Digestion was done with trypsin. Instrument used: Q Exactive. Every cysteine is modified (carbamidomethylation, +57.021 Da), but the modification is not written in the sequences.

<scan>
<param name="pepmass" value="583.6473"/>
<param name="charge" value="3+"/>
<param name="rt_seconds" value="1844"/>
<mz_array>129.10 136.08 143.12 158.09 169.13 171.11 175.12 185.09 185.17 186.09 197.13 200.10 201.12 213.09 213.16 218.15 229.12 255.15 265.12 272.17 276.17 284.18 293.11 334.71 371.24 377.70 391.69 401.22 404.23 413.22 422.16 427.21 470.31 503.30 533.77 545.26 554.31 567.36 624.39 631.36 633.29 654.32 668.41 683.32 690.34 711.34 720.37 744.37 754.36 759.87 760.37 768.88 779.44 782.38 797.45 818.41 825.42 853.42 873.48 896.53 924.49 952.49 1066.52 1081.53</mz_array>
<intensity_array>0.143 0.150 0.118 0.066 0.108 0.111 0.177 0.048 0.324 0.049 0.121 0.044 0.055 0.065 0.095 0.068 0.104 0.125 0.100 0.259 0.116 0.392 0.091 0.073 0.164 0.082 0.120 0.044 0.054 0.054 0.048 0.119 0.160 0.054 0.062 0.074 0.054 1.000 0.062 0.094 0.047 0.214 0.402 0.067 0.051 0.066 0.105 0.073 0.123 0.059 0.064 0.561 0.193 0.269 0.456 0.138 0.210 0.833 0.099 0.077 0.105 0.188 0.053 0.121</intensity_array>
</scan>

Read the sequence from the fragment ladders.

With m/z 583.6473 and charge 3+, the precursor has a neutral mass of 1747.920 Da.

Reading the y ions from the C-terminus, with water plus a proton (19.018) as the start:
y1 175.12: +156.10 = R
y2 272.17: +97.05 = P
y3 371.24: +99.07 = V
y4 470.31: +99.07 = V
y5 567.36: +97.05 = P
y6 668.41: +101.05 = T
y7 797.45: +129.04 = E
End of the y ladder to MH+: 951.48 = a gap that this step does not resolve

b series, reading in from the N-terminus, initial value a proton (1.007):
b2 229.12: +228.11 = a gap that could be D + L/I, or E + V, or M + P
b 654.32: +425.20 = a gap that this step does not resolve
b 711.34: +57.02 = G
b 782.38: +71.04 = A
b 853.42: +71.04 = A
b 952.49: +99.07 = V
b 1081.53: +129.04 = E

Together the steps give <gap 228.11><gap 425.20>GAAVETPVVPR, with each open stretch written as its mass.

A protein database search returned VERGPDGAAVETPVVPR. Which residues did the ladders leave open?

228.11 = VE (calculated 228.111)
425.20 = RGPD (calculated 425.202)
Calculated mass 1747.922 Da; observed 1747.920 Da.

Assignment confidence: near certain, 99%
Explained peaks: 143.12 (int(AV-CO)), 158.09 (y1-NH3), 169.13 (int(PV-CO)), 171.11 (int(AV)), 175.12 (y1), 185.09 (int(PD-CO)), 197.13 (int(PV)), 200.10 (int(GAA)), 201.12 (a2), 213.09 (int(PD)), 229.12 (b2), 255.15 (y2-NH3), 272.17 (y2), 284.18 (y5²⁺), 334.71 (y6²⁺), 371.24 (y3), 391.69 (b8²⁺), 427.21 (b9²⁺), 470.31 (y4), 567.36 (y5), 654.32 (b6), 668.41 (y6), 711.34 (b7), 779.44 (y7-H2O), 782.38 (b8), 797.45 (y7), 825.42 (a9), 853.42 (b9), 924.49 (a10), 952.49 (b10), 1081.53 (b11)